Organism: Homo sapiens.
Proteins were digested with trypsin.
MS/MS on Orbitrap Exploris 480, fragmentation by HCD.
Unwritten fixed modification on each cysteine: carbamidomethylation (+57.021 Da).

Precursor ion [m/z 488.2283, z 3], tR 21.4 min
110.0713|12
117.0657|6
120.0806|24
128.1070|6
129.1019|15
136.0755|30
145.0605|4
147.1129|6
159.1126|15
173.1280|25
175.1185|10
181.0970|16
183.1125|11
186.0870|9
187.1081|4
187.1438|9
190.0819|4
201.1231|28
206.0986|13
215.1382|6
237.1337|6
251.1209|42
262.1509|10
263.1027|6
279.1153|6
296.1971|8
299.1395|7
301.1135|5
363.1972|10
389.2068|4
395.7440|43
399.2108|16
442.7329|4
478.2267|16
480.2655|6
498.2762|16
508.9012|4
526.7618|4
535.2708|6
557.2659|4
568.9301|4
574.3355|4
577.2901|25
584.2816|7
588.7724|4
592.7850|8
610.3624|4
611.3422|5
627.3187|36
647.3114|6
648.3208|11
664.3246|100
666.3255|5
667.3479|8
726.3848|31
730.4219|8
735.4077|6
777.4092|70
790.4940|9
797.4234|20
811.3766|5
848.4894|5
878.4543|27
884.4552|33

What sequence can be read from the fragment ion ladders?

For the precursor at m/z 488.2283 in charge state 3+, the neutral mass is 1461.663 Da.

y ladder (C-terminus first), start = water + proton (19.018):
y1 175.1185: +156.1007 = R
y2 262.1509: +87.0324 = S
y3 399.2108: +137.0599 = H
y4 498.2762: +99.0654 = V
y5 627.3187: +129.0425 = E
y6 726.3848: +99.0661 = V
y7 797.4234: +71.0386 = A
y8 884.4552: +87.0318 = S
From: last y ion; to: whole peptide (MH+); difference: 578.22 = a gap that this step does not resolve

These steps get as far as (578.22 Da)SAVEVHSR, leaving the gaps open.

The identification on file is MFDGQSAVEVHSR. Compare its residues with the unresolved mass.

- MFDGQ: calculated 578.216, observed 578.22
The whole peptide comes to 1461.667 Da, against 1461.663 measured.

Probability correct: 99%
Ion assignments: 251.12 a2; 627.32 y5; 884.46 y8; 726.38 y6; 120.08 immonium F; 797.42 y7; 498.28 y4; 399.21 y3; 110.07 immonium H; 262.15 y2; 175.12 y1; 592.79 y11^2+; 535.27 y10^2+; 480.27 y4-18; 279.12 b2; 301.11 internal DGQ; 526.76 y10-17^2+; 442.73 y8^2+